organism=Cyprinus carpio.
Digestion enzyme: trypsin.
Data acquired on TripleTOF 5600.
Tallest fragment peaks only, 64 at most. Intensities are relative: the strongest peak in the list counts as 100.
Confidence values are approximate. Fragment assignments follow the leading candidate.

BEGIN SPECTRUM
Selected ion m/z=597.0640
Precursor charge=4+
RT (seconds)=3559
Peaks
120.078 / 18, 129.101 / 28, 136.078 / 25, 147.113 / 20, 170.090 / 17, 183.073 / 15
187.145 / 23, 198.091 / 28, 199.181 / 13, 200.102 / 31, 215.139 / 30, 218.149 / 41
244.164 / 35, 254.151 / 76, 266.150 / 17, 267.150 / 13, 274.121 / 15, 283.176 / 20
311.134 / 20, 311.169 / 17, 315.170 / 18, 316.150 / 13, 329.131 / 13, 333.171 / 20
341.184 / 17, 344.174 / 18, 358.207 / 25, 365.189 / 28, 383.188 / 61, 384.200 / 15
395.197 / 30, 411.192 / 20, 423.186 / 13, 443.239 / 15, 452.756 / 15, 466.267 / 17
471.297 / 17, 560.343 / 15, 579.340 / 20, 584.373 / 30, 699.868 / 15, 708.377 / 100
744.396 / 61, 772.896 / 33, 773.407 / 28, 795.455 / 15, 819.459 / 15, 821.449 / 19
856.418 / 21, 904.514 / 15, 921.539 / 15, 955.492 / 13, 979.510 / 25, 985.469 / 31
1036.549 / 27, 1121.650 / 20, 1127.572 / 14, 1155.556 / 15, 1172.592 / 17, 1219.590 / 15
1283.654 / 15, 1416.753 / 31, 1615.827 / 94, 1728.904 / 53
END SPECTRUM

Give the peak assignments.
m/z 147.11: y1 +K
m/z 244.16: y2 +P
m/z 358.21: y3 +N
m/z 471.30: y4 +L
m/z 584.37: y5 +L
m/z 744.40: y6 +C[Carbamidomethyl]
m/z 579.34: b5
m/z 708.38: b6 +E
m/z 821.45: b7 +I
m/z 1036.55: b9 +TN
m/z 129.10: y1-H2O
m/z 341.18: y3-NH3
m/z 1219.59: y10-NH3
m/z 904.51: b8-H2O
m/z 452.76: b8-H2O++
m/z 136.08: imm(Y)

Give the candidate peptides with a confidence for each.
RHATIEITNLTNNYC[Carbamidomethyl]LLNPK [99%]

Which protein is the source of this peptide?
DELTA-sagatoxin-Srs1a-like (LOC109049244, A0A9Q9UYD6), residues 16 to 35 (not unique: other genes encoding it, 6).

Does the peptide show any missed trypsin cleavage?
Yes; the enzyme missed 1, after R1.

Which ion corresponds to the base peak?
m/z 708.377 is labelled b6, which refers to the first 6 residues (RHATIE), charge 1+.

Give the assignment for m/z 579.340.
m/z 579.340 is b5: the first 5 residues (RHATI), charge 1+.